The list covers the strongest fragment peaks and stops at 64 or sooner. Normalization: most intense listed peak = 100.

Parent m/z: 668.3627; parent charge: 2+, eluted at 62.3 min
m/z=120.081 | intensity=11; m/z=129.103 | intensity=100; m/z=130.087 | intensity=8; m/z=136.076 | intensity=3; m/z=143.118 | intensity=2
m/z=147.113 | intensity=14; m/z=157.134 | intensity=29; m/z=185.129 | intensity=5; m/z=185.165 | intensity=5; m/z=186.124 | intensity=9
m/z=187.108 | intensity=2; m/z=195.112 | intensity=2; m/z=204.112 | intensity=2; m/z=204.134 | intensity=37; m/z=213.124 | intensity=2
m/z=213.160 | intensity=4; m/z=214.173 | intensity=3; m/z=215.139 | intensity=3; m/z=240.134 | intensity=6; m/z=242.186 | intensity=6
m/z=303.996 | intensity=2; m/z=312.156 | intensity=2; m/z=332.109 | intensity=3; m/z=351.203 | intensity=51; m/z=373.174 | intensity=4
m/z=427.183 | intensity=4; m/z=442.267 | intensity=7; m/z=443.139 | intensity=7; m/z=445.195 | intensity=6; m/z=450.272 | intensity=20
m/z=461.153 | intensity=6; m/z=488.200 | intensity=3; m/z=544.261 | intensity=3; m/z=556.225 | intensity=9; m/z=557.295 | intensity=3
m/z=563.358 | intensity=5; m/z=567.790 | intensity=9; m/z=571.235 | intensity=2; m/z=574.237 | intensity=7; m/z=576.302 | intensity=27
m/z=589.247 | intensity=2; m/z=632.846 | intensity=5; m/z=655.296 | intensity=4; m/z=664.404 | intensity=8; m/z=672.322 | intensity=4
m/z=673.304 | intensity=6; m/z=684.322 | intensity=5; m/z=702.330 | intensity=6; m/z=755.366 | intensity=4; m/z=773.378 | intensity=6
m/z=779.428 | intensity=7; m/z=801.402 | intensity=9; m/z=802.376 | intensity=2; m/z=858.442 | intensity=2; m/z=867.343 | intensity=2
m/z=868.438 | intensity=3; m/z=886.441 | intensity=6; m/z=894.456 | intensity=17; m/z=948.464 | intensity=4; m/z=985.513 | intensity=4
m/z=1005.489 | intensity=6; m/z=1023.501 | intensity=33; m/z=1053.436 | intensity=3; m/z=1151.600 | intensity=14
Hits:
1. ALKEN[+0.9840]DTIVFGK, 99%
Chemical formula: C60H98N14O20; Calculated mass: 1334.7082 Da; Precursor error: +2.0 ppm; Share of listed intensity explained: 81%; Bond coverage: 11 of 11; Protein: Co-chaperonin GroES (groES, A0AAI8QI61); Location: 52-63; Observed mass: 1334.711 Da
Fragment ions: 147.113 y1 | 204.134 y2 | 351.203 y3 | 450.272 y4 | 563.358 y5 | 664.404 y6 | 779.428 y7 | 894.456 y8 | 1023.501 y9 | 1151.600 y10 | 576.302 y10++ | 632.846 y11++ | 185.129 b2 | 442.267 b4 | 557.295 b5 | 672.322 b6 | 985.513 b9 | 129.103 y1-H2O | 130.087 y1-NH3 | 186.124 y2-H2O | 187.108 y2-NH3 | 1005.489 y9-H2O | 567.790 y10-NH3++ | 655.296 b6-NH3 | 868.438 b8-H2O | 157.134 a2 | 185.165 internal-IV-CO | 213.160 internal-IV | 215.139 internal-TI | 242.186 internal-LK | 332.109 internal-N[+0.9840]DT | 373.174 internal-KEN[+0.9840] | 445.195 internal-N[+0.9840]DTI | 461.153 internal-EN[+0.9840]DT | 488.200 internal-KEN[+0.9840]D | 120.081 imm. F

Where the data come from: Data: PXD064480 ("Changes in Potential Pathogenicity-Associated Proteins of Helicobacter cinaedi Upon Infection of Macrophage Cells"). Sample from Helicobacter cinaedi CCUG 18818 = ATCC BAA-847. Sample conditions: strain: ATCC BAA-847. The digesting enzyme was trypsin. The instrument used was Q Exactive HF.